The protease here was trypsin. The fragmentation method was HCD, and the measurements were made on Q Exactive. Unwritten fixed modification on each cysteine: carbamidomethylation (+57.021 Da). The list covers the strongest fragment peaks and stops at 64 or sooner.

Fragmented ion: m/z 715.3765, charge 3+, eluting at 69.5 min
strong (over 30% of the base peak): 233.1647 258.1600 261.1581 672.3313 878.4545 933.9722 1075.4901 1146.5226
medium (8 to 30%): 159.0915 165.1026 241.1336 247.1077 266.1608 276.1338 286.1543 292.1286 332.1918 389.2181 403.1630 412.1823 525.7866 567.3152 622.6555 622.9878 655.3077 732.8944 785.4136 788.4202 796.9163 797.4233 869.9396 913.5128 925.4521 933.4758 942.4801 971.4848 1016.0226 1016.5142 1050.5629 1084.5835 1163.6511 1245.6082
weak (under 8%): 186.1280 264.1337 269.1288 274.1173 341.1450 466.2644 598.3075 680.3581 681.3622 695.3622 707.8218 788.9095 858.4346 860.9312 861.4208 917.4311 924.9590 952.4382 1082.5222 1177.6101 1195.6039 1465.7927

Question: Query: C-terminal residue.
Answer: Residue: lysine (K).

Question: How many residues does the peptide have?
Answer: 18 amino acid residues.

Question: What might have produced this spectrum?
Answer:
1. IFQYQSDVIHKIPNEANK 99%

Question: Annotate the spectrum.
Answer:
672.3313: y6
233.1647: a2
878.4545: y15^2
261.1581: b2
933.9722: b16-17^2
1050.5629: y9
276.1338: internal FQ
785.4136: y7
942.4801: b16^2
913.5128: y8
389.2181: b3
292.1286: internal QY
788.4202: y14-17^2
732.8944: y13^2
869.9396: y15-17^2
797.4233: y14^2+i
266.1608: internal HK
1016.0226: y17^2
655.3077: y6-17
1163.6511: y10
933.4758: b16-18^2
525.7866: y9^2
796.9163: y14^2
332.1918: y3
412.1823: internal PNEA
341.1450: internal PNE
680.3581: b11^2
264.1337: internal QY-28

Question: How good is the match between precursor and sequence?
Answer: The error is +0.7 ppm, given a calculated m/z of 715.3760.